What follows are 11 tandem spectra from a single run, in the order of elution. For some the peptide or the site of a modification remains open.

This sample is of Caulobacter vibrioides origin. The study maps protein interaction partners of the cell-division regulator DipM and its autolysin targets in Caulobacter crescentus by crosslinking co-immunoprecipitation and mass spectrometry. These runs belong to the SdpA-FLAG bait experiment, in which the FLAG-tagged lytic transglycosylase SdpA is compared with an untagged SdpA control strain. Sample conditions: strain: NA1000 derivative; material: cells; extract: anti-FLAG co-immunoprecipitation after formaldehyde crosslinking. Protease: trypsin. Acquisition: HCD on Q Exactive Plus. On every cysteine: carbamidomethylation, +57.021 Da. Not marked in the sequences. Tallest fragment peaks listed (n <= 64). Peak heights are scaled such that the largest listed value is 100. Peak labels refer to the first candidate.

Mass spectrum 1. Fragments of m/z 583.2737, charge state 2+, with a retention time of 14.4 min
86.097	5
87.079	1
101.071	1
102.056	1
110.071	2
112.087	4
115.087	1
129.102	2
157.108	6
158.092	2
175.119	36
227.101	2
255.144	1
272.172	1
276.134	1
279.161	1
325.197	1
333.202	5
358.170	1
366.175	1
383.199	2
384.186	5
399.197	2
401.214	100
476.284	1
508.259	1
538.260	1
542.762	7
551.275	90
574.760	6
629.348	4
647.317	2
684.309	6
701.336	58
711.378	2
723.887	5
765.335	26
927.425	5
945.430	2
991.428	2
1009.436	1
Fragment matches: immonium E (102.056); immonium R-NH3 (112.087); y1-H2O (157.108); y1-NH3 (158.092); y1 (175.119); int PE (227.101); int GFA (276.134); a3 (333.202); y3-H2O (383.199); y3-NH3 (384.186); y3 (401.214); prec-CH4SO++ (551.275); prec-NH3++ (574.760); b7-CH4SO (701.336); b7 (765.335); b9-CH4SO (927.425); b9 (991.428); y9 (1009.436)
Peptide matches:
- RGFAAM[Oxidation]DPER: 90%
PTMs: oxidation on M6 | Calculated monoisotopic mass: 1164.5346 Da | Explained intensity: 87% | Protein match: General stress protein GsiB (CCNA_01236, A0A0H3C7G4) | Species: Caulobacter vibrioides

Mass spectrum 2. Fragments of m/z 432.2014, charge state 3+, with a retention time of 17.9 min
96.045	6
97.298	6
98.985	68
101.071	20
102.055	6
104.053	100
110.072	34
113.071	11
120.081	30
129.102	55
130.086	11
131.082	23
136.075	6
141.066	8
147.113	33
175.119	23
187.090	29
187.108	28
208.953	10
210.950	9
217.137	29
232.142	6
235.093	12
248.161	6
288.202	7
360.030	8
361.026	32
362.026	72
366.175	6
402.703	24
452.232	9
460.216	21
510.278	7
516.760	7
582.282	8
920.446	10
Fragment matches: immonium Q (101.071); immonium M (104.053); immonium H (110.072); y1-H2O (129.102); y1-NH3 (130.086); immonium Y (136.075); y1 (147.113); a2 (235.093); y2 (248.161); int LDH (366.175); y6++ (402.703); y7++ (460.216); y8++ (516.760); y9++ (582.282)
Peptide matches:
- MMLDHYQQTK: 99%
PTMs: none | Calculated monoisotopic mass: 1293.5846 Da | Explained intensity: 44% | Protein match: Aldehyde dehydrogenase (CCNA_03695, A0A0H3CCV8) | Species: Caulobacter vibrioides

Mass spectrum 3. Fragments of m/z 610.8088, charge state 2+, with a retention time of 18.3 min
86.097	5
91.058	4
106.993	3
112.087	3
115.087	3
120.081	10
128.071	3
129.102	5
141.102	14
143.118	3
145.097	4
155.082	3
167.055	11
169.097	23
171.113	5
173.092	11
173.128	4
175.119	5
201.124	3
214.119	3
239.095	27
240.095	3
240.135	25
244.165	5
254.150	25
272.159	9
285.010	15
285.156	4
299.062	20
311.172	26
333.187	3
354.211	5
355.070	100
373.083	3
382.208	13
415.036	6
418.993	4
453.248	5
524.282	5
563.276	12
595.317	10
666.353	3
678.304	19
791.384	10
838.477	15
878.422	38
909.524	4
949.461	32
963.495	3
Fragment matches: immonium L/I (86.097); immonium R-NH3 (112.087); a2 (145.097); b2-H2O (155.082); b2 (173.092); y1 (175.119); a3 (244.165); b3-H2O (254.150); b3 (272.159); y3 (333.187); y5 (563.276); y6 (678.304); y7 (791.384); y8 (878.422); y9 (949.461)
Peptide matches:
- ATVASIDTESAR: 99%
PTMs: none | Calculated monoisotopic mass: 1219.6044 Da | Explained intensity: 32% | Protein match: 3-hydroxybutyryl-CoA dehydratase (CCNA_03613, A0A0H3CC15) | Species: Caulobacter vibrioides

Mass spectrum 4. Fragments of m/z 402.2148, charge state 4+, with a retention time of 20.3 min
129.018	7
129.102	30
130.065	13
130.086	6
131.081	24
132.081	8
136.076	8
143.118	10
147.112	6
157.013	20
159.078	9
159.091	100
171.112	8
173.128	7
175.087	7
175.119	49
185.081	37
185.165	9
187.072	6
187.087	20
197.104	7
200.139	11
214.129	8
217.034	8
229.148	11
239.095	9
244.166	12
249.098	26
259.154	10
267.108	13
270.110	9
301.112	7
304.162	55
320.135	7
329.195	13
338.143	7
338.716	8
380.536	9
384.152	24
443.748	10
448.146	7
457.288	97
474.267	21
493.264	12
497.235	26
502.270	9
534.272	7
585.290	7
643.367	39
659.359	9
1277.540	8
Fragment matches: y1 (175.119); b2-H2O (249.098); b2 (267.108); y2 (304.162); b3-H2O (320.135); b3 (338.143); y4 (474.267); b9-H2O++ (493.264); b9++ (502.270)
Peptide matches:
- EHAELRPVAEAVER: 90%
PTMs: none | Calculated monoisotopic mass: 1604.8271 Da | Explained intensity: 22% | Protein match: Peptide chain release factor 1 (prfA, Q9A9V5) | Species: Caulobacter vibrioides

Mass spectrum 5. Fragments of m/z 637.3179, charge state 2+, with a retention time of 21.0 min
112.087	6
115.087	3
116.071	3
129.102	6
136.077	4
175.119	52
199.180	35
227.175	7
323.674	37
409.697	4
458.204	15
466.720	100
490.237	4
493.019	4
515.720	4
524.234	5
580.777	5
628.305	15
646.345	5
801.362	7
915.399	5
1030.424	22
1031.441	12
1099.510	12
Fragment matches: immonium R-NH3 (112.087); y1 (175.119); a2 (199.180); b2 (227.175); y6++ (409.697); y7-NH3++ (458.204); y7++ (466.720); y3 (490.237); y8-NH3++ (515.720); y8++ (524.234); y9++ (580.777); b6 (628.305); y4 (646.345); y6-NH3 (801.362); y7-NH3 (915.399); y8-NH3 (1030.424); b9 (1099.510)
Peptide matches:
- LLDNGDRWER: 99%
PTMs: none | Calculated monoisotopic mass: 1272.6211 Da | Explained intensity: 82% | Protein match: NADH-quinone oxidoreductase subunit I (nuoI, Q9A6Y4) | Species: Caulobacter vibrioides

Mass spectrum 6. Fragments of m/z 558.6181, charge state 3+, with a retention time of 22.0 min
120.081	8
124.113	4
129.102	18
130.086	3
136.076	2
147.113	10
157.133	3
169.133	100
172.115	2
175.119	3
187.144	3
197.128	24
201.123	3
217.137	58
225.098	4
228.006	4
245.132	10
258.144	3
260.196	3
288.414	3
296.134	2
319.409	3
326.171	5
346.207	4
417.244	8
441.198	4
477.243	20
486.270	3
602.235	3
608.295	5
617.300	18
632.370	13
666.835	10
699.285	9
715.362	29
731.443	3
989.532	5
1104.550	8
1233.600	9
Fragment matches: y1-H2O (129.102); y1-NH3 (130.086); y1 (147.113); int PV-CO (169.133); int PV (197.128); a2 (217.137); b2 (245.132); y2-NH3 (258.144); int PVE (326.171); y3 (346.207); y4 (417.244); int PVED (441.198); y13+++ (477.243); y11-H2O++ (608.295); y11++ (617.300); y6 (632.370); y12++ (666.835); int PVEDEE (699.285); y13++ (715.362); y7 (731.443); y9 (989.532); y10 (1104.550); y11 (1233.600)
Peptide matches:
- IMPVEDEEVSKAAQK: 99%
PTMs: none | Calculated monoisotopic mass: 1672.8342 Da | Explained intensity: 87% | Protein match: Dihydrolipoyl dehydrogenase (CCNA_01805, A0A0H3C955) | Species: Caulobacter vibrioides

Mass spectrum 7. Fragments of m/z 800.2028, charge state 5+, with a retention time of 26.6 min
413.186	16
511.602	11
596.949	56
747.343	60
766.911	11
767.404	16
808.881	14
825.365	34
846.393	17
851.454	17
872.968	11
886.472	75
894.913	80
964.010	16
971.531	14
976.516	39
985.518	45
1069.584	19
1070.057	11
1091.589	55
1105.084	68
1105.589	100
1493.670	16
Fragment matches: y7++ (413.186); b14+++ (511.602); y17+++ (596.949); y14++ (747.343); b14++ (766.911); y7 (825.365); y16++ (846.393); b17++ (886.472); y17++ (894.913); b19-H2O++ (976.516); b19++ (985.518); b22++ (1105.084); b22++ isotope (1105.589); y14 (1493.670)
Peptide matches:
- FRRPAPTPQPGQQAPAAPTPAAPPTPPSASQTPYNHSAH: 60%

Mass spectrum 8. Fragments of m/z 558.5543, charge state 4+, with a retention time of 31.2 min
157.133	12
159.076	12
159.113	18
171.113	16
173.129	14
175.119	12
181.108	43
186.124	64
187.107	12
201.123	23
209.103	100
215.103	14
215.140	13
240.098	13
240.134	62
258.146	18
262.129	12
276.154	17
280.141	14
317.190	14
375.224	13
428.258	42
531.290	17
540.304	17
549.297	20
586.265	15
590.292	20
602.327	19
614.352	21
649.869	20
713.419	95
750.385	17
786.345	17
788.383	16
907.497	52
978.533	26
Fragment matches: b2-H2O (240.134); b2 (258.146); y2 (276.154); y3 (375.224); b4 (428.258); y11-NH3++ (549.297); y12++ (614.352); y13++ (649.869); y7 (713.419); b7-NH3 (788.383); b19++ (978.533)
Peptide matches:
- EKAVFTEQALESGKPAAVVEK: 90%
PTMs: none | Calculated monoisotopic mass: 2230.1845 Da | Explained intensity: 38% | Protein match: Elongation factor Ts (tsf, B8GWS2) | Species: Caulobacter vibrioides

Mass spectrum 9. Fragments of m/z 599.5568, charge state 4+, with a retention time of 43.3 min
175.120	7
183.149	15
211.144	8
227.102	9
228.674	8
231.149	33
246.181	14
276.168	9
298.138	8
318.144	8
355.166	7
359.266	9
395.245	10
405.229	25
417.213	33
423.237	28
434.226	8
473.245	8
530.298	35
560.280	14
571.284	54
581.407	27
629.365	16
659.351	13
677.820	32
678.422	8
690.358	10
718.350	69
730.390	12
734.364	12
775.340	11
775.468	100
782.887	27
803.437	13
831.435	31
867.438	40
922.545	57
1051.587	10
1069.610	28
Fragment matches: y1 (175.120); y9++ (434.226); y5 (473.245); y6 (560.280); b5 (571.284); y7 (659.351); y14++ (677.820); a6 (690.358); b6 (718.350); y8 (730.390); y15++ (734.364); y16++ (782.887); a7 (803.437); b7 (831.435); y9 (867.438)
Peptide matches:
- SRTPEFLPLSDDAVHAVSGPSGR: 99%
PTMs: none | Calculated monoisotopic mass: 2394.1928 Da | Explained intensity: 40% | Protein match: PhoH-like protein (phoH, A0A0H3C556) | Species: Caulobacter vibrioides
Looks chimeric with: KFFPGYVLVK (2+), giving y2 (246.181); y3 (359.266); b3 (423.237); y6 (678.422); y7 (775.468); y8 (922.545); y9 (1069.610)

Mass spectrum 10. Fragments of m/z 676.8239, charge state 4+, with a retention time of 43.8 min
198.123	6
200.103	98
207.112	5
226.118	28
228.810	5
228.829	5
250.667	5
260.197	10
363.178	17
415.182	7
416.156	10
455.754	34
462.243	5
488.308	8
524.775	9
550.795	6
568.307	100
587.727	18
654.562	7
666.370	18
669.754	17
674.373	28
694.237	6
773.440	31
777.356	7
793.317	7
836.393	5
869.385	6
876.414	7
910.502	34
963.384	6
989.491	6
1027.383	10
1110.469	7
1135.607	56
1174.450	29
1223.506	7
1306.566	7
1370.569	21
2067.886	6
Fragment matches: int PQ-CO (198.123); b2 (200.103); int PQ (226.118); y2 (260.197); int PQH (363.178); int VADE (415.182); int YDH (416.156); y8++ (455.754); int VPQH (462.243); y4 (488.308); y10++ (568.307); y12++ (666.370); y6 (674.373); y7 (773.440); y8 (910.502); y10 (1135.607)
Peptide matches:
- AQFSM[Oxidation]VYDHYDPVPQHVADEVIK: 90%
PTMs: oxidation on M5 | Calculated monoisotopic mass: 2703.2639 Da | Explained intensity: 69% | Protein match: Elongation factor G (fusA, B8H414) | Species: Caulobacter vibrioides

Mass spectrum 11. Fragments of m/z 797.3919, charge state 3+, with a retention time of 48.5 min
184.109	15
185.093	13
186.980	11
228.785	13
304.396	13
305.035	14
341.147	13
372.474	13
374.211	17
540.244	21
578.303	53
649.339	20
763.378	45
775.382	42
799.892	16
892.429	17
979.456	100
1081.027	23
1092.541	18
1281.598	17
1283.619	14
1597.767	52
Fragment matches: b4-NH3 (341.147); y3 (374.211); b6-NH3 (540.244); y5 (578.303); y6 (649.339); y7 (763.378); b8-H2O (775.382); y8 (892.429); y9 (979.456); y21++ (1081.027); y10 (1092.541); b13-NH3 (1281.598); y15 (1597.767)
Peptide matches:
- QTGAQAVHPGFGFLSENAGFAQR: 90%
PTMs: none | Calculated monoisotopic mass: 2389.1563 Da | Explained intensity: 78% | Protein match: propionyl-CoA carboxylase (CCNA_02261, A0A0H3CA85) | Species: Caulobacter vibrioides